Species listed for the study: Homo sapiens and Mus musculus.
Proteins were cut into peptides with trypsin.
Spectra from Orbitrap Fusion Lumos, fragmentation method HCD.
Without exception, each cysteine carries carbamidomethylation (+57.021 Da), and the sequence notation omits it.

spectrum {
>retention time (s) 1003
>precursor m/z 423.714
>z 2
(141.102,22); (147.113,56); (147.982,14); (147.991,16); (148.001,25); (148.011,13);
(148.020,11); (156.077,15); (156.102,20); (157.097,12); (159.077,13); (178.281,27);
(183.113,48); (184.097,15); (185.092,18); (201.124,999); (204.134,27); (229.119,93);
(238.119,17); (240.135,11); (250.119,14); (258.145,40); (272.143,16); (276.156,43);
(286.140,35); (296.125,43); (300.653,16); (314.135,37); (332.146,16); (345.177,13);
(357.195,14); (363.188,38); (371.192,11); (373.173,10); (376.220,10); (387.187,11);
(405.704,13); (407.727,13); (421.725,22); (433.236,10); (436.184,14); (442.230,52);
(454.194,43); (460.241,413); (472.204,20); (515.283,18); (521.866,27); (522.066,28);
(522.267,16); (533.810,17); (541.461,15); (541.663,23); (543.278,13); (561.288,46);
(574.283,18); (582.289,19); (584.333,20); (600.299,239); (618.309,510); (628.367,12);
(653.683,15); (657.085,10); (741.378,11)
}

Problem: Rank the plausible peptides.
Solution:
1. DLGTPSEK (firm)

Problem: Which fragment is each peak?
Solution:
mz,ion
201.124,a(2)
618.309,y(6)
460.241,y(4)
600.299,y(6)-H2O
229.119,b(2)
147.113,y(1)
442.230,y(4)-H2O
561.288,y(5)
296.125,internal PSE-H2O
276.156,y(2)
258.145,a(3)
363.188,y(3)
314.135,internal PSE
286.140,b(3)
185.092,internal PS
300.653,y(6)-H2O++
272.143,y(5)-H2O++
357.195,y(7)-H2O++
543.278,y(5)-H2O
159.077,internal GT
345.177,y(3)-H2O
157.097,internal PS-CO
387.187,b(4)